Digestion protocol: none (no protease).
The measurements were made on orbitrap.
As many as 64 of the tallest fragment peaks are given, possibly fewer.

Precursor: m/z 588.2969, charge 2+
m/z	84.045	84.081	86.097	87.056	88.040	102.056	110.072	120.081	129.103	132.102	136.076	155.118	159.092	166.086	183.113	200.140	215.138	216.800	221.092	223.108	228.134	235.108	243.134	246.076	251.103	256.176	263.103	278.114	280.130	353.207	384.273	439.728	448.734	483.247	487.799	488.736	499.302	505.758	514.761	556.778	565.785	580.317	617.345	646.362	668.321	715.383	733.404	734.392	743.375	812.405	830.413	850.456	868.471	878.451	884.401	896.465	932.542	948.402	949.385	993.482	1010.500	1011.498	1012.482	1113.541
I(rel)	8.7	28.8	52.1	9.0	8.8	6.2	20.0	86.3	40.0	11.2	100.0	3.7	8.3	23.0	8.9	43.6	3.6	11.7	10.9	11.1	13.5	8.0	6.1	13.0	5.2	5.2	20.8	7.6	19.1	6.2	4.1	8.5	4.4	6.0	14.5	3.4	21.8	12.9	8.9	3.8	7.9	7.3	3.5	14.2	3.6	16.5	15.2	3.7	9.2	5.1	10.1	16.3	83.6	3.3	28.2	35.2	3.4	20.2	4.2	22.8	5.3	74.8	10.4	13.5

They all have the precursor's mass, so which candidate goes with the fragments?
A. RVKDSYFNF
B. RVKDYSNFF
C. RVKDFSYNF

Final answer: C, RVKDFSYNF. b and y ions with a match: 9 for A, 6 for B and 11 for C.

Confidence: 0.99
Ion assignments: 136.076 (imm. Y); 120.081 (imm. F); 868.471 (a7); 896.465 (b7); 84.081 (imm. K-17); 166.086 (y1); 993.482 (b8-17); 499.302 (b4); 263.103 (y2-17); 280.130 (y2); 715.383 (b6-18); 733.404 (b6); 646.362 (b5); 505.758 (b8^2); 87.056 (imm. N); 88.040 (imm. D); 439.728 (b7-18^2); 1010.500 (b8); 256.176 (b2); 448.734 (b7^2); 384.273 (b3); 878.451 (b7-18)